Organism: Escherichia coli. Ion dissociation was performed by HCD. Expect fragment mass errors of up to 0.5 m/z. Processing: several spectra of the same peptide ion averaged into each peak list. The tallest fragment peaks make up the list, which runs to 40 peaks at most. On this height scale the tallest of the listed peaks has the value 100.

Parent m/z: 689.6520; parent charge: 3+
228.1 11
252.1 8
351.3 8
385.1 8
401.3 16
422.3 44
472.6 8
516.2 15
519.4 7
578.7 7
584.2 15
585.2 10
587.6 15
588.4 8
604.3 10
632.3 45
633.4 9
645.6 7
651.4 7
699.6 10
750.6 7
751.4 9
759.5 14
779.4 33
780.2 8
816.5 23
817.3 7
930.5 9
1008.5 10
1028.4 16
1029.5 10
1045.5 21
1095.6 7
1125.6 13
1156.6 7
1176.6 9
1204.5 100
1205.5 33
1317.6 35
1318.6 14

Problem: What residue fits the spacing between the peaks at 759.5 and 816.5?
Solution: For a gap of 57.0, the match is glycine (G), with residue mass 57.0.

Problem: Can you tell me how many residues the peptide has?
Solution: It contains 19 residues.

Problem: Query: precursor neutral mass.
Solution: 2065.934 Da [(m/z − 1.00728) × 3].

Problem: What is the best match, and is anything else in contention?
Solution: Q[-17.0265]TSLNGFYQDNGGDADLLR (firm, 99%)

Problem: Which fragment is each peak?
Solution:
| m/z | ion |
|---|---|
| 401.3 | y3 |
| 516.2 | y4 |
| 759.5 | y7 |
| 816.5 | y8 |
| 930.5 | y9 |
| 1045.5 | y10 |
| 587.6 | y11^2 |
| 584.2 | b6 |
| 1156.6 | y11-NH3 |
| 385.1 | a4 |
| 817.3 | y8 isotope |

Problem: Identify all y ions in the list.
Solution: y3, y4, y7, y8, y9, y10 and y11.

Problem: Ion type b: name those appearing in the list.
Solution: b6.

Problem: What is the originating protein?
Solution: Cell division protein ZapD (zapD, P36680), residues 184 to 202.

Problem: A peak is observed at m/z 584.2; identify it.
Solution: The peak at m/z 584.2 is the ion b6, which here means the first 6 residues (QTSLNG), charge 1+.